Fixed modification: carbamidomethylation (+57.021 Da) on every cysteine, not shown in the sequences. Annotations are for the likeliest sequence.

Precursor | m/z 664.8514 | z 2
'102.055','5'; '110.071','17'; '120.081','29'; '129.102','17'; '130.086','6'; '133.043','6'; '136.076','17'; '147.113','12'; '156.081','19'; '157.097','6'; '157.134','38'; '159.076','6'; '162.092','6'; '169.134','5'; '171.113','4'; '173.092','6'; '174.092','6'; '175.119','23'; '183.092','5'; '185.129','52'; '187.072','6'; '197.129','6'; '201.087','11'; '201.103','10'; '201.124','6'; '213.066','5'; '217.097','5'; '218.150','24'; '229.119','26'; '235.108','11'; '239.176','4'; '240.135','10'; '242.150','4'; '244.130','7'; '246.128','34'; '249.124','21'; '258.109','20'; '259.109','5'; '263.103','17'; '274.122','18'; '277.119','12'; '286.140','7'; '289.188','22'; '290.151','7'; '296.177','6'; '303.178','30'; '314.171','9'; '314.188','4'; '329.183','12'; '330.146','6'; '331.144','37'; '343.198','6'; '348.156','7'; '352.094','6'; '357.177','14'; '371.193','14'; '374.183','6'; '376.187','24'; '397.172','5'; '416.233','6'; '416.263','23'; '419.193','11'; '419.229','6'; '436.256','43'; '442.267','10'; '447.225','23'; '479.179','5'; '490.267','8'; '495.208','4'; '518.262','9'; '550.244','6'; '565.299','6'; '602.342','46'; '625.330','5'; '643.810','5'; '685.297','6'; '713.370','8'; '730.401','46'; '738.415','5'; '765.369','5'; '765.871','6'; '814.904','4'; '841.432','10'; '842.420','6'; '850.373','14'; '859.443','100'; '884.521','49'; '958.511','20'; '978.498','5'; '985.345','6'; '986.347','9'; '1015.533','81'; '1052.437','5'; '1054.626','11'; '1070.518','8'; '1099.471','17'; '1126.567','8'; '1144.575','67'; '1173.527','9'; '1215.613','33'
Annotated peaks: 175.119 is y1 +R, 303.178 is y2 +Q, 416.263 is y3 +I, 602.342 is y4 +W, 730.401 is y5 +Q, 859.443 is y6 +E, 958.511 is y7 +V, 1015.533 is y8 +G, 1144.575 is y9 +E, 1215.613 is y10 +A, 185.129 is b2 +IA, 314.171 is b3 +E, 371.193 is b4 +G, 713.370 is y5-17, 841.432 is y6-18, 842.420 is y6-17, 1126.567 is y9-18, 157.134 is a2, 343.198 is a4, 129.102 is GV-28 internal, 157.097 is GV internal, 159.076 is EG-28 internal, 173.092 is AE-28 internal, 187.072 is EG internal, 201.087 is AE internal, 201.124 is VE-28 internal, 229.119 is VE internal, 242.150 is IQ internal, 258.109 is EQ internal, 286.140 is EGV internal, 357.177 is VEQ internal, 102.055 is immonium E
Sequence: IAEGVEQWIQR
Estimated confidence: 0.99
Alternative assignments: none in contention
Modified residues: none; Chemical formula: C59H93N17O18; Explained intensity: 50%; Order not shown by the fragments: none

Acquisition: The sample was prepared from Prevotella intermedia ATCC 25611 = DSM 20706. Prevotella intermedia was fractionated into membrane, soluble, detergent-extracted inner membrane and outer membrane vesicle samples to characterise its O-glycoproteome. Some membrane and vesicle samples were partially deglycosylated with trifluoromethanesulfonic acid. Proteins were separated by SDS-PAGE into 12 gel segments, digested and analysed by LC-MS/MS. Experimental condition: strain: ATCC 25611. enzyme=trypsin. Instrument: Orbitrap Fusion Lumos.